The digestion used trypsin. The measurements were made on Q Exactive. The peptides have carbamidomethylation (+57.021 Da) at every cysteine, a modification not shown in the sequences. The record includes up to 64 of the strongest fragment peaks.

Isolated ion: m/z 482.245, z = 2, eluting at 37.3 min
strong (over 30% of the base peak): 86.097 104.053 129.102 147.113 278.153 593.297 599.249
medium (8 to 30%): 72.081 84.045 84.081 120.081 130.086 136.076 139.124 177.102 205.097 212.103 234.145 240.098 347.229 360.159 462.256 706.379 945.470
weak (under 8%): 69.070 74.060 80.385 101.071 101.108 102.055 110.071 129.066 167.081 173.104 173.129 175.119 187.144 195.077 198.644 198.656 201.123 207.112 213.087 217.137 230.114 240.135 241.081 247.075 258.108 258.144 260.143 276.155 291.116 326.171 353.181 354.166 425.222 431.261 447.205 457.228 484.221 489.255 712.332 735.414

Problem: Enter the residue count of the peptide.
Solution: It has 8 residues.

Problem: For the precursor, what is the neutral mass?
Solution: Mass (neutral) 962.475 Da, computed as (m/z − 1.00728) × 2.

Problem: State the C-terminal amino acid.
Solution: Lysine (K)

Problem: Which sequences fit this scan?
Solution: QEIMDLSK
Estimated probability: 99%

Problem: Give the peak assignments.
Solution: 84.045 is immonium E-H2O; 84.081 is immonium K-NH3; 86.097 is immonium L/I; 101.071 is a1; 101.108 is immonium K; 102.055 is immonium E; 104.053 is immonium M; 129.102 is y1-H2O; 130.086 is y1-NH3; 147.113 is y1; 173.129 is internal LS-CO; 201.123 is internal LS; 230.114 is a2; 234.145 is y2; 240.098 is b2-H2O; 241.081 is b2-NH3; 247.075 is internal MD; 258.108 is b2; 347.229 is y3; 353.181 is b3-H2O; 354.166 is b3-NH3; 360.159 is internal IMD; 462.256 is y4; 484.221 is b4-H2O; 593.297 is y5; 599.249 is b5-H2O; 706.379 is y6; 712.332 is b6-H2O

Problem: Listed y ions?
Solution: y1, y2, y3, y4, y5 and y6.

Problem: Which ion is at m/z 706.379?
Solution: For m/z 706.379, the assignment is y6: the last 6 residues (IMDLSK), charge 1+.

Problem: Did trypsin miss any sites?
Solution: No, none.